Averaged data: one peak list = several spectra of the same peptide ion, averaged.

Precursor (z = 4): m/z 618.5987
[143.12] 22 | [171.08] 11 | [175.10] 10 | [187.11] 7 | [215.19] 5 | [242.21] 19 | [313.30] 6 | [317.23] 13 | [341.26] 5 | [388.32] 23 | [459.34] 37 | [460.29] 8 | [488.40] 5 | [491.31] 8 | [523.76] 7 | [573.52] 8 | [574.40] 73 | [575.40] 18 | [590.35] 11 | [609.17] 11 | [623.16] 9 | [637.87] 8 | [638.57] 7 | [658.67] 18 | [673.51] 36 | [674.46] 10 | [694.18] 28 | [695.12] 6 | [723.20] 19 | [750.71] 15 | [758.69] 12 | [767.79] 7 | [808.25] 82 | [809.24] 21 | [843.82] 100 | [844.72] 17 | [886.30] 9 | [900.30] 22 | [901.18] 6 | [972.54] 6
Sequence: AVAVPGRLELTHAALDALVDAAAAR (confidence 99%)
Cleavages seen: 15 of 24
Residues the ladder does not order: A1-V2, P5-H12
Ion assignments: 143.12 -> a2; 171.08 -> b2; 175.10 -> y1; 242.21 -> b3; 313.30 -> a4; 317.23 -> y3; 341.26 -> b4; 388.32 -> y4; 459.34 -> y5; 460.29 -> y5 isotope; 574.40 -> y6; 575.40 -> y6 isotope; 623.16 -> b12++; 658.67 -> b13++; 673.51 -> y7; 674.46 -> y7 isotope; 694.18 -> b14++; 750.71 -> b15++; 767.79 -> y23+++; 808.25 -> b16++; 843.82 -> b17++; 900.30 -> b18++; 972.54 -> y10

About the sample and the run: Sampled organism(s): Zea mays. Frag. method: HCD. Fragments were measured at unit resolution, so match them within 0.5 m/z.